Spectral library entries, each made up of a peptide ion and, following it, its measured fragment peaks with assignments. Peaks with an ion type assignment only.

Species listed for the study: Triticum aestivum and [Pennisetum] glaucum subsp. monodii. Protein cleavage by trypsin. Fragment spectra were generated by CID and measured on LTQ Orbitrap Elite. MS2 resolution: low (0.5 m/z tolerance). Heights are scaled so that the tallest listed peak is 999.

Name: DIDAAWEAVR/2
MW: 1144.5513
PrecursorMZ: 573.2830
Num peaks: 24
201.11 245 a2+
229.06 115 b2+
274.03 134 y2+
344.01 272 b3+
415.26 134 b4+
458.19 146 a5+
474.17 403 y4+
486.39 373 b5+
487.32 81 b5+ isotope
516.03 999 y9++
654.36 188 b6-H2O+
655.47 72 b6-H2O+ isotope
660.31 993 y5+
661.47 232 y5+ isotope
672.47 138 b6+
731.37 522 y6+
801.39 152 b7+
802.50 301 y7+
803.48 73 y7+ isotope
872.55 187 b8+
873.61 103 b8+ isotope
917.47 649 y8+
918.63 183 y8+ isotope
971.46 195 b9+
Probability correct: 99%

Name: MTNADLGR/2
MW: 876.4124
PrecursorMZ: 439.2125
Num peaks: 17
205.23 209 a2+
215.18 160 b2-H2O+ or y2-NH3+
232.04 88 y2+
233.02 271 b2+
345.21 301 y3+
347.17 163 b3+
400.30 77 b4-H2O+
401.20 142 b4-NH3+
460.34 428 y4+
461.41 65 y4+ isotope
513.42 74 y5-H2O+
531.45 198 y5+
532.34 71 y5+ isotope
645.42 999 y6+
646.61 473 y6+ isotope
746.51 195 y7+
747.55 66 y7+ isotope
Probability correct: 99%

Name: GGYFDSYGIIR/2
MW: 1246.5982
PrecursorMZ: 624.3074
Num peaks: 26
278.03 158 b3+
288.10 276 y2+
384.25 45 y3-NH3+
397.16 237 a4+
401.31 139 y3+
425.18 105 b4+
458.34 533 y4+
459.30 147 y4+ isotope
540.21 165 b5+
708.48 606 y6+
709.48 250 y6+ isotope
772.37 89 b7-H2O+
773.36 51 b7-H2O+ isotope
790.30 155 b7+
805.52 85 y7-H2O+
823.51 999 y7+
824.52 487 y7+ isotope
847.32 39 b8+
942.40 111 b9-H2O+
943.46 84 b9-H2O+ isotope
952.48 74 y8-H2O+
960.41 109 b9+
961.42 46 b9+ isotope
970.58 411 y8+
971.55 286 y8+ isotope
1073.53 72 b10+
Probability correct: 99%